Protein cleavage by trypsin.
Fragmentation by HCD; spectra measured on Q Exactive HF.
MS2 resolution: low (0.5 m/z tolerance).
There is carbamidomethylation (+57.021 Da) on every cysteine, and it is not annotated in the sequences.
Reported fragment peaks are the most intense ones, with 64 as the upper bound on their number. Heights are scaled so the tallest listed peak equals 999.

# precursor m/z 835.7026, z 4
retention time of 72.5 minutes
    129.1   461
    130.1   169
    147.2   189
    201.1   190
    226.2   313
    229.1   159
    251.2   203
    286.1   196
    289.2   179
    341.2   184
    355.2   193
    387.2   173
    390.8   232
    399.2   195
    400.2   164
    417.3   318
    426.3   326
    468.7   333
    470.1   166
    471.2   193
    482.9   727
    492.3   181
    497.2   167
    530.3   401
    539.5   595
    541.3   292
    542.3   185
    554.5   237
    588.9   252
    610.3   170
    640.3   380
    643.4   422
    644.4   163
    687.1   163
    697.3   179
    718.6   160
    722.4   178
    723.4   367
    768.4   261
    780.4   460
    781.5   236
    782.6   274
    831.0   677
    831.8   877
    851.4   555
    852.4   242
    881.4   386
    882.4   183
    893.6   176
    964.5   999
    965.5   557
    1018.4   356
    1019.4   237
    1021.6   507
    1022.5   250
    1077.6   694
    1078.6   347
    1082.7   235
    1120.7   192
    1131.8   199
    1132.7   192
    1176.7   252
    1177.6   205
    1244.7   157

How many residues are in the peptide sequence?
Residues: 31.

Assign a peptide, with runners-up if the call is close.
KLHDEDLLLVEGMSVPKDEAVGALHLIQAAK
Estimated confidence: secure, 99%
Runners-up: none found

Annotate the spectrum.
y1-18 129.1, y1 147.2, y2-17 201.1, y3 289.2, y7^2 390.8, y4-18 399.2, y4 417.3, b7^2 426.3, b8^2 or y9^2 482.9, y5 530.3, b9^2 539.5, y16^3 554.5, b10^2 588.9, y6 643.4, y6+i 644.4, y14^2 718.6, y7 780.4, y7+i 781.5, y15^2 782.6, y16^2 831.0, b7 851.4, b7+i 852.4, y8 893.6, b8 or y9 964.5, y20^2 1018.4, y10 1021.6, y10+i 1022.5, b9 1077.6, b9+i 1078.6, y21^2 1082.7, y11 1120.7, b10 1176.7, b10+i 1177.6

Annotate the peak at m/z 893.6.
Ion: y8. m/z: 893.6. Corresponds to the last 8 residues (LHLIQAAK), charge 1+.

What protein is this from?
Bifunctional UDP-N-acetylglucosamine 2-epimerase/N-acetylmannosamine kinase (GNE, Q9Y223), residues 602 to 632.

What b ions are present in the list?
b7, b9 and b10.

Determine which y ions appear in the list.
y1, y3, y4, y5, y6, y7, y8, y10, y11, y14, y15, y16, y20 and y21.